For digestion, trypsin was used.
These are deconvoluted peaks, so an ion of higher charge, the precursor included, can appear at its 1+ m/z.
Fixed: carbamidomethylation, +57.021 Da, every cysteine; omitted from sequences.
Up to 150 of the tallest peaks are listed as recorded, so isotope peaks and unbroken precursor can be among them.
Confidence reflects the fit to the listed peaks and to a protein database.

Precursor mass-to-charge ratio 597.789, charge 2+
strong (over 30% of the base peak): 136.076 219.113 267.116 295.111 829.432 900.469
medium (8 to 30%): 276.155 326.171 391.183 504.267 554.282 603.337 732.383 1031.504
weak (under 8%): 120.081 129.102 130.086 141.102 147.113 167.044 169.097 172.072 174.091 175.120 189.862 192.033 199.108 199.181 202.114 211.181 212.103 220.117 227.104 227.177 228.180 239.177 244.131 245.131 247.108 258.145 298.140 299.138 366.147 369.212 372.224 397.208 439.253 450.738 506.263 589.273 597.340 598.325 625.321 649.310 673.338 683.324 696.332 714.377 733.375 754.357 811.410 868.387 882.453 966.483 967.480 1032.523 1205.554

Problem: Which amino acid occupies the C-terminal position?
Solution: The residue is lysine (K).

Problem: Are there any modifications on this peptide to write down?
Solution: The answer is no.

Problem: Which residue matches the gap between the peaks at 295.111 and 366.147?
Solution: The gap comes to 71.036. The residue that fits is alanine (A), residue mass 71.037.

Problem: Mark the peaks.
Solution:
ion	m/z
y1 +K	147.113
y2 +E	276.155
y3 +D	391.183
y4 +L	504.267
y5 +V	603.337
y6 +E	732.383
y7 +P	829.432
y8 +A	900.469
y8++	450.738
y9 +M	1031.504
b2 +YM	295.111
b3 +A	366.147
y1-H2O	129.102
y1-NH3	130.086
y2-H2O	258.145
y8-H2O	882.453
a2	267.116
precursor-NH3++	589.273
internal-AP-CO	141.102
internal-AP	169.097
internal-PE-CO	199.108
internal-PE	227.104
internal-APE	298.140
internal-PEV	326.171
internal-APEV	397.208
internal-PEVL	439.253
internal-PEVLD	554.282
internal-PEVLDE	683.324
immonium Y	136.076

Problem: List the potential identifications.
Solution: YMAPEVLDEK
Conf.: 0.99

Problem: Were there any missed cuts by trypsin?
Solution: No missed cleavages.